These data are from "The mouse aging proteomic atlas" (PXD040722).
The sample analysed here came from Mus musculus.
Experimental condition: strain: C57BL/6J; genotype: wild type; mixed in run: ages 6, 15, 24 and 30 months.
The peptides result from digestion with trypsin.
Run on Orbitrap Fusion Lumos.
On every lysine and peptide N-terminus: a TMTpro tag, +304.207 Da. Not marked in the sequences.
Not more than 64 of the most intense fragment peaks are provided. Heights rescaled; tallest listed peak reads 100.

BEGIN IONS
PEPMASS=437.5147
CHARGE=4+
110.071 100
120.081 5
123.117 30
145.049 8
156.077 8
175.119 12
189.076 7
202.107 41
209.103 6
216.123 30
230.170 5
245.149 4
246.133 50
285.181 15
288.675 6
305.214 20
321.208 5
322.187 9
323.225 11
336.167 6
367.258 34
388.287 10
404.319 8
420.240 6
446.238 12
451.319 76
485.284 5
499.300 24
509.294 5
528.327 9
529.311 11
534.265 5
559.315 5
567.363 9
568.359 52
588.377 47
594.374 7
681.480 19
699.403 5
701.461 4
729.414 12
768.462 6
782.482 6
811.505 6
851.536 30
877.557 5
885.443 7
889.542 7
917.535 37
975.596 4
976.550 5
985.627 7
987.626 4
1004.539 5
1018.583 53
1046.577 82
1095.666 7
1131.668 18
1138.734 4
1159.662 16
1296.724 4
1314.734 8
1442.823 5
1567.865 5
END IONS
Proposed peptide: DRVLEELHK
Match probability: 99%
Alternatives: none close
Modified residues: only the fixed ones
Formula: C65[13C]14H133N17[15N]4O22
Calculated mass: 1746.0285 Da
Precursor error: +0.7 ppm
Matched intensity: 45%
Cleavages seen: 6 of 8
Protein match: Tropomyosin 1, alpha (Tpm1, F8WID5)
Location: 58-66
Stretches of unproven order: V3-E5
Explained peaks: y1 (451.319); y2 (588.377); y3 (701.461); b1 (420.240); b2²⁺ (288.675); b5 (917.535); b6 (1046.577); b7 (1159.662); b8 (1296.724); b2-NH3 (559.315); a5 (889.542); a6 (1018.583); a7 (1131.668); H immonium (110.071); whole tag (305.214)